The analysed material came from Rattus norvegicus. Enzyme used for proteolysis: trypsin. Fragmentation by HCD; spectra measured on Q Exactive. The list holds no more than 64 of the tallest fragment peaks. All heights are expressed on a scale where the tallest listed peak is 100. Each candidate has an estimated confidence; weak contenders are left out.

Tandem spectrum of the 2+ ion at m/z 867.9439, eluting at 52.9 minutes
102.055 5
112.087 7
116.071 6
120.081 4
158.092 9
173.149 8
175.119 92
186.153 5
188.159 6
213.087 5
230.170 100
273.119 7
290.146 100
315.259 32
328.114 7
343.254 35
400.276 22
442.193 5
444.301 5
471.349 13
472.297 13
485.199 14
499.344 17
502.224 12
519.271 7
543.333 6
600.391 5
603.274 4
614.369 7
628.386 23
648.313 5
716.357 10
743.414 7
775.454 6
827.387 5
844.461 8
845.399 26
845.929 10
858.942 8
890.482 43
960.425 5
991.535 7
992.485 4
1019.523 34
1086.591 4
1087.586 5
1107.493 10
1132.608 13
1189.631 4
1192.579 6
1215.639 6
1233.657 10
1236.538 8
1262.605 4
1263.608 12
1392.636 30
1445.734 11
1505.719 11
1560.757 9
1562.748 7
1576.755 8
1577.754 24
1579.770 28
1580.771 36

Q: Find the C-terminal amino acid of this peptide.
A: Arginine [R].

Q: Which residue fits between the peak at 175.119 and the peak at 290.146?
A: The spacing of 115.027 matches aspartate (D), whose residue mass is 115.027.

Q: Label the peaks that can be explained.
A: 102.055 -> immonium E, 112.087 -> immonium R-NH3, 120.081 -> immonium F, 158.092 -> y1-NH3, 175.119 -> y1, 213.087 -> int. PD, 230.170 -> cleaved tag, 273.119 -> y2-NH3, 290.146 -> y2, 315.259 -> a1, 328.114 -> int. PDD, 343.254 -> b1, 400.276 -> b2, 471.349 -> a3, 485.199 -> y4-NH3, 499.344 -> b3, 502.224 -> y4, 600.391 -> a4, 603.274 -> y5, 628.386 -> b4, 716.357 -> y6, 775.454 -> b5, 827.387 -> y7-H2O, 845.399 -> y7, 858.942 -> parent-H2O++, 890.482 -> b6, 960.425 -> y8, 991.535 -> a7, 1019.523 -> b7, 1107.493 -> y9, 1132.608 -> b8, 1215.639 -> b9-H2O, 1233.657 -> b9, 1236.538 -> y10, 1392.636 -> y12, 1445.734 -> b11, 1560.757 -> b12

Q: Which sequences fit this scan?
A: {"(tmt)-LGVEFDEITPDDR": "secure"}

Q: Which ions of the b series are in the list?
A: b1, b2, b3, b4, b5, b6, b7, b8, b9, b11 and b12.

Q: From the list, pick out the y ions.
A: y1, y2, y4, y5, y6, y7, y8, y9, y10 and y12.

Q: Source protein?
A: Fatty acid-binding protein, adipocyte (Fabp4, P70623), residues 67 to 79; the same sequence is also encoded elsewhere (other genes: 1).

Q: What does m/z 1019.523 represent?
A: The signal at m/z 1019.523 corresponds to b7, namely the first 7 residues (LGVEFDE), charge 1+.